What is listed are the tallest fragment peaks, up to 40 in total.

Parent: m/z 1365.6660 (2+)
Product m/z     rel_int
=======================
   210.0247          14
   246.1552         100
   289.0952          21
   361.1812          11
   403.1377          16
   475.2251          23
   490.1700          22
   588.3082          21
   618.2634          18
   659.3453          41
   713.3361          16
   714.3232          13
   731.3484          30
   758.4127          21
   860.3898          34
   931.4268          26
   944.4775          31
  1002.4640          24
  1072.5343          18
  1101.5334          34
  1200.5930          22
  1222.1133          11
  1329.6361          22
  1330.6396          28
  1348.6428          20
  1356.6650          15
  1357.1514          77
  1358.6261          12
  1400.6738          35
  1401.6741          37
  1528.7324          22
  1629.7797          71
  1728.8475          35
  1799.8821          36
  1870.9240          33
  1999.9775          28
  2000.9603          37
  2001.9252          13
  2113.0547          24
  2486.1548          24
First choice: C(+57.02)QNSKLEAAVTQAEQQGEVALNDAR
Probability: 99%
Chemical formula: C110H184N36O43S
Calculated monoisotopic mass: 2729.3039 Da
Precursor mass error: +5.0 ppm
Intensity explained: 87%
Neutral mass: 2729.317 Da
Stretches of unproven order: C1-Q2, G17-E18, A24-R25
Marked peaks: 246.1552 y2, 289.0952 b2, 361.1812 y3, 403.1377 b3, 475.2251 y4, 490.1700 b4, 588.3082 y5, 618.2634 b5, 659.3453 y6, 713.3361 b6-H2O, 714.3232 b6-NH3, 731.3484 b6, 758.4127 y7, 860.3898 b7, 931.4268 b8, 944.4775 y9, 1002.4640 b9, 1072.5343 y10, 1101.5334 b10, 1200.5930 y11, 1329.6361 y12, 1330.6396 b12, 1357.1514 parent-NH3++, 1400.6738 y13, 1401.6741 b13, 1528.7324 y14, 1629.7797 y15, 1728.8475 y16, 1799.8821 y17, 1870.9240 y18, 1999.9775 y19, 2113.0547 y20

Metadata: The study's record names Homo sapiens and Mus musculus. Proteins were proteolysed with trypsin. The experiment used Q Exactive as its mass spectrometer.